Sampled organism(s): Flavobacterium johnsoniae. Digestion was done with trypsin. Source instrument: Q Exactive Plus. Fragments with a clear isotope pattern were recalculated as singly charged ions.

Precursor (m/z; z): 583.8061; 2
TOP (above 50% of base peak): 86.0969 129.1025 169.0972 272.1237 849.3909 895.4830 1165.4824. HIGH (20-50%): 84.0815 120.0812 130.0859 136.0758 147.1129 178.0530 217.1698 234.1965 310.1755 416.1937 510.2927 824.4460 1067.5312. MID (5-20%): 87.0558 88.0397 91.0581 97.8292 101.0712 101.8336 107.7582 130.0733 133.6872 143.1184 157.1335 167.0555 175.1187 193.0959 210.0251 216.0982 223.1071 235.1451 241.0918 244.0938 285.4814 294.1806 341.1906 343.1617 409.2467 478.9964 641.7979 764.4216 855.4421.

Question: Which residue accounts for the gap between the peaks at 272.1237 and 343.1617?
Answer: The separation is 71.0380, consistent with alanine (A) at residue mass 71.0371.

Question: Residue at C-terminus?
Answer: Lysine, written K.

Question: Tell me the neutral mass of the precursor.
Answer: M = (m/z − 1.00728) × 2 = 1165.598 Da.

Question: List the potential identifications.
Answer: VD(cam)ANSITVYK, good

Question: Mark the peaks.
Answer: 147.1129 -> y1 +K, 310.1755 -> y2 +Y, 409.2467 -> y3 +V, 510.2927 -> y4 +T, 824.4460 -> y7 +NSI, 895.4830 -> y8 +A, 1067.5312 -> y9 +D(cam), 272.1237 -> b2 +VD(cam), 343.1617 -> b3 +A, 129.1025 -> y1-H2O, 130.0859 -> y1-NH3, 216.0982 -> int(D(cam)A-CO), 244.0938 -> int(D(cam)A), 84.0815 -> imm K-NH3, 86.0969 -> imm L/I, 87.0558 -> imm N, 136.0758 -> imm Y

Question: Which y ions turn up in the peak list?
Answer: y1, y2, y3, y4, y7, y8 and y9.

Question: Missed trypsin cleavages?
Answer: None were missed.

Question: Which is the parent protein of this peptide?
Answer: 6-phosphogluconolactonase (SAMN05444388_105195, A0A1M5P155), residues 287 to 296.